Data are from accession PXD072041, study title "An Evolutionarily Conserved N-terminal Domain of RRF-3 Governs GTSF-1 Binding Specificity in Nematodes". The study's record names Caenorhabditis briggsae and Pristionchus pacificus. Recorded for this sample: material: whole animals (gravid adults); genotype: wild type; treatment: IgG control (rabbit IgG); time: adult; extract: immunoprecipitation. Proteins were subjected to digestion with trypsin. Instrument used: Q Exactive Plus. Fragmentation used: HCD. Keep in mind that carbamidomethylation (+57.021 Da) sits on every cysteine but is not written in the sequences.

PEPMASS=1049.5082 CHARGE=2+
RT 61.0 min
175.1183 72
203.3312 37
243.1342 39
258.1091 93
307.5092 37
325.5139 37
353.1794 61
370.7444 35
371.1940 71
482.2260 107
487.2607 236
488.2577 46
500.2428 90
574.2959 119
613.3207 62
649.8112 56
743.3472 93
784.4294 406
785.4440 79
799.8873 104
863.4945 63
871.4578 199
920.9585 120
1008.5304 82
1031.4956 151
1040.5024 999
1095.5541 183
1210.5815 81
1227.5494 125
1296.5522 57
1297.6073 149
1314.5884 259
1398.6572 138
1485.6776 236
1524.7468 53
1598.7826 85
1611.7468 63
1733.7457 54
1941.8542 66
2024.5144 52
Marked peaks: 175.1183 (y1 +R) | 487.2607 (y4 +PQS) | 574.2959 (y5 +S) | 784.4294 (y7 +PL) | 871.4578 (y8 +S) | 1008.5304 (y9 +H) | 1095.5541 (y10 +S) | 1210.5815 (y11 +D) | 1297.6073 (y12 +S) | 1398.6572 (y13 +T) | 1485.6776 (y14 +S) | 743.3472 (y14²⁺) | 1598.7826 (y15 +L) | 799.8873 (y15²⁺) | 920.9585 (y17²⁺ +LE) | 258.1091 (b2 +EQ) | 371.1940 (b3 +L) | 500.2428 (b4 +E) | 613.3207 (b5 +L) | 1227.5494 (b11) | 1314.5884 (b12 +S) | 1524.7468 (b14 +PL) | 1611.7468 (b15 +S) | 353.1794 (b3-H2O) | 482.2260 (b4-H2O) | 1296.5522 (b12-H2O) | 1040.5024 (precursor-H2O²⁺) | 243.1342 (internal LE)
Possible identities:
1. EQLELSTSDSHSPLSPQSR (prob. 99%)
Calculated mass: 2096.9974 Da
Explained intensity: 86%
Backbone bonds with an ion: 14 of 18
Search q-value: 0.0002
From protein: Basement membrane-specific heparan sulfate proteoglycan core protein (WBGene00099475, A0A8R1YA67)
Position in protein: 1668-1686